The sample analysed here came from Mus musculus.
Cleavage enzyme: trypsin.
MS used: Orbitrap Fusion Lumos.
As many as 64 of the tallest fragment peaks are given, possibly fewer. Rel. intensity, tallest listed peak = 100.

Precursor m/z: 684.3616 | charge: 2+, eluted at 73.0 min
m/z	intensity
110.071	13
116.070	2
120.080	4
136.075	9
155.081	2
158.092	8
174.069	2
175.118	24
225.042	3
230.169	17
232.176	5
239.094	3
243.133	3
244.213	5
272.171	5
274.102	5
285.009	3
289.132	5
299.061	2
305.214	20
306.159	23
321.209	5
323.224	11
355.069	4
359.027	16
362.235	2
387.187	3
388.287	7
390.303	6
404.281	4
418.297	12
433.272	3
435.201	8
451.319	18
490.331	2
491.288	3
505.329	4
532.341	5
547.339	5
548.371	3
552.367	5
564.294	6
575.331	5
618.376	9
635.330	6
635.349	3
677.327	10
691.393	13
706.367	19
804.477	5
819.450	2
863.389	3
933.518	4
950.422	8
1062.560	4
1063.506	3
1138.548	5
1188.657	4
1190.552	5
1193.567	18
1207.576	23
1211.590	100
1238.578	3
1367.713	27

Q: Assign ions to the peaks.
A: 175.12: y1 +R, 306.16: y2 +M, 435.20: y3 +E, 677.33: y5 +LE, 863.39: y7 +GE, 950.42: y8 +S, 418.30: b1 +(tmtpro)-I, 505.33: b2 +S, 691.39: b4 +GE, 804.48: b5 +L, 933.52: b6 +E, 1062.56: b7 +E, 158.09: y1-NH3, 289.13: y2-NH3, 390.30: a1, 1367.71: p, 274.10: internal-SGE, 387.19: internal-SGEL, 305.21: cleaved tag

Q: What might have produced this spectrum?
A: (tmtpro)-ISGELEEMR
How sure: firm

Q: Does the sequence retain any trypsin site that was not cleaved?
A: No.